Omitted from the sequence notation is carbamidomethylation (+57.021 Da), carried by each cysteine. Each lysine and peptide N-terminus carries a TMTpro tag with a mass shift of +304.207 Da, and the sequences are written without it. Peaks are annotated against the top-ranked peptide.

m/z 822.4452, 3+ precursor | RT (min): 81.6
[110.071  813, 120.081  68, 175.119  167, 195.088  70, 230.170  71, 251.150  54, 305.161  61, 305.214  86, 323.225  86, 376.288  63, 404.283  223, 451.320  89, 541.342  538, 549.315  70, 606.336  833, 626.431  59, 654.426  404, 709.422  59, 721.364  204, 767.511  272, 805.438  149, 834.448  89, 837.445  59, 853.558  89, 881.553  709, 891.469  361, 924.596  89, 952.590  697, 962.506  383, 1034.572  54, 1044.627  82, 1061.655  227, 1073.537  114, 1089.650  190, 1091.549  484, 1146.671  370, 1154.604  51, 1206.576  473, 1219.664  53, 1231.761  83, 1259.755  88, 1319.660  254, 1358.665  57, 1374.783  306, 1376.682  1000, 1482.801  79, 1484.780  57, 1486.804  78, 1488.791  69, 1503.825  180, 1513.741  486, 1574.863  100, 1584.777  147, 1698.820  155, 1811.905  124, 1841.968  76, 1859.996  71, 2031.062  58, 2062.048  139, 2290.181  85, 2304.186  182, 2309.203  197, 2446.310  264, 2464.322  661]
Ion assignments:
110.071 → imm. H
120.081 → imm. F
175.119 → y1
195.088 → int HG
251.150 → int HL
305.161 → y2-NH3
305.214 → cleaved tag
376.288 → a1
404.283 → b1
541.342 → b2
549.315 → y5
606.336 → y6
626.431 → a3
654.426 → b3
721.364 → y7
767.511 → b4
834.448 → y8
853.558 → a5
881.553 → b5
891.469 → y9
924.596 → a6
952.590 → b6
962.506 → y10
1061.655 → a7
1073.537 → y11-H2O
1089.650 → b7
1091.549 → y11
1146.671 → b8
1206.576 → y12
1231.761 → a9
1259.755 → b9
1319.660 → y13
1358.665 → y14-H2O
1374.783 → b10
1376.682 → y14
1486.804 → b11-NH3
1503.825 → b11
1513.741 → y15
1574.863 → b12
1584.777 → y16
1698.820 → y17
1811.905 → y18
1841.968 → b15-H2O
1859.996 → b15
2031.062 → b18
2062.048 → y20
Putative peptide: VHLLNAHGLDEAGIDGGGIFR (prob. 0.99)
Chemical formula: C103[13C]7H174N30[15N]2O32; Monoisotopic mass: 2464.3147 Da; Precursor error: -0.4 ppm; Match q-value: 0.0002; Precursor neutral mass: 2464.314 Da; Residues whose order the peaks leave open: I19-F20

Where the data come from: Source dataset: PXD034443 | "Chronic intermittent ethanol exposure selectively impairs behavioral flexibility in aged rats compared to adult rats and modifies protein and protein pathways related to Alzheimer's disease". The analysed material came from Rattus norvegicus. Sample conditions: material: hippocampus; time: young adult (8 weeks old at start); tmt mix: ethanol gavage and water gavage rats; fraction: 5. The digesting enzyme was trypsin. Spectrometer: Q Exactive HF.